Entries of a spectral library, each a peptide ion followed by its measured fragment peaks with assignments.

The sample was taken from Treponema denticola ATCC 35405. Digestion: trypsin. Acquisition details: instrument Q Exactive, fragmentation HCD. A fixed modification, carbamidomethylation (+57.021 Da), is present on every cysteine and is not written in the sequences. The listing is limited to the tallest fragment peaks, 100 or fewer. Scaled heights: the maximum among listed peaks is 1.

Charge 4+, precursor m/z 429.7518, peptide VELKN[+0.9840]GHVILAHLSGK
	MZ=120.081|INT=0.570
	MZ=128.107|INT=0.137
	MZ=129.102|INT=1.000 [y1-H2O]
	MZ=130.087|INT=0.243 [y1-NH3]
	MZ=136.076|INT=0.146
	MZ=136.087|INT=0.033
	MZ=147.113|INT=0.300 [y1]
	MZ=155.082|INT=0.038
	MZ=155.118|INT=0.038
	MZ=157.134|INT=0.035
	MZ=158.092|INT=0.036
	MZ=159.092|INT=0.035
	MZ=164.083|INT=0.059
	MZ=167.093|INT=0.036
	MZ=171.113|INT=0.038
	MZ=173.092|INT=0.129
	MZ=173.129|INT=0.033
	MZ=175.119|INT=0.247
	MZ=181.110|INT=0.037 [y5(3+)]
	MZ=183.113|INT=0.071
	MZ=183.149|INT=0.064
	MZ=185.165|INT=0.102
	MZ=186.124|INT=0.060 [y2-H2O]
	MZ=187.143|INT=0.037
	MZ=195.088|INT=0.094
	MZ=197.128|INT=0.077
	MZ=197.165|INT=0.042
	MZ=199.180|INT=0.072
	MZ=201.087|INT=0.107
	MZ=201.124|INT=0.373 [a2]
	MZ=204.135|INT=0.184 [y2]
	MZ=209.105|INT=0.090
	MZ=211.144|INT=0.058
	MZ=213.160|INT=0.049
	MZ=215.139|INT=0.132
	MZ=223.156|INT=0.063
	MZ=225.124|INT=0.031
	MZ=225.160|INT=0.031
	MZ=225.196|INT=0.054
	MZ=226.118|INT=0.038
	MZ=226.154|INT=0.038
	MZ=229.119|INT=0.210 [b2]
	MZ=233.165|INT=0.131
	MZ=237.135|INT=0.032
	MZ=242.187|INT=0.067
	MZ=244.166|INT=0.183
	MZ=251.150|INT=0.120
	MZ=260.197|INT=0.112
	MZ=261.160|INT=0.054
	MZ=271.155|INT=0.039 [y5(2+)]
	MZ=282.120|INT=0.083
	MZ=291.167|INT=0.306 [y3]
	MZ=294.157|INT=0.040 [internal-GHV]
	MZ=302.154|INT=0.031
	MZ=310.115|INT=0.188 [internal-N[+0.9840]GH]
	MZ=317.669|INT=0.115
	MZ=322.188|INT=0.222 [internal-LAH]
	MZ=331.666|INT=0.073
	MZ=358.212|INT=0.042
	MZ=376.208|INT=0.039
	MZ=381.189|INT=0.081
	MZ=390.206|INT=0.087 [b7(2+)]
	MZ=404.251|INT=0.169 [y4]
	MZ=407.280|INT=0.059
	MZ=409.179|INT=0.084
	MZ=425.744|INT=0.034
	MZ=435.273|INT=0.097 [internal-ILAH]
	MZ=438.206|INT=0.096
	MZ=439.740|INT=0.051 [b8(2+)]
	MZ=451.269|INT=0.092
	MZ=470.336|INT=0.059
	MZ=522.262|INT=0.058
	MZ=523.303|INT=0.078 [y5-H2O]
	MZ=533.286|INT=0.038
	MZ=537.281|INT=0.050
	MZ=541.311|INT=0.094 [y5]
	MZ=548.357|INT=0.045
	MZ=550.336|INT=0.035
	MZ=551.293|INT=0.055
	MZ=584.281|INT=0.040
	MZ=598.301|INT=0.037
	MZ=599.296|INT=0.051
	MZ=600.279|INT=0.171
	MZ=612.348|INT=0.126 [y6]
	MZ=617.411|INT=0.051
	MZ=635.349|INT=0.042
	MZ=650.363|INT=0.051
	MZ=652.342|INT=0.038
	MZ=661.368|INT=0.221
	MZ=662.323|INT=0.089
	MZ=680.331|INT=0.039
	MZ=697.369|INT=0.031
	MZ=706.385|INT=0.044
	MZ=707.409|INT=0.034
	MZ=713.338|INT=0.074
	MZ=725.432|INT=0.116 [y7]
	MZ=746.455|INT=0.131
	MZ=761.395|INT=0.031 [b7-H2O]
	MZ=779.406|INT=0.069 [b7]
	MZ=838.514|INT=0.108 [y8]
Confidence: 0.95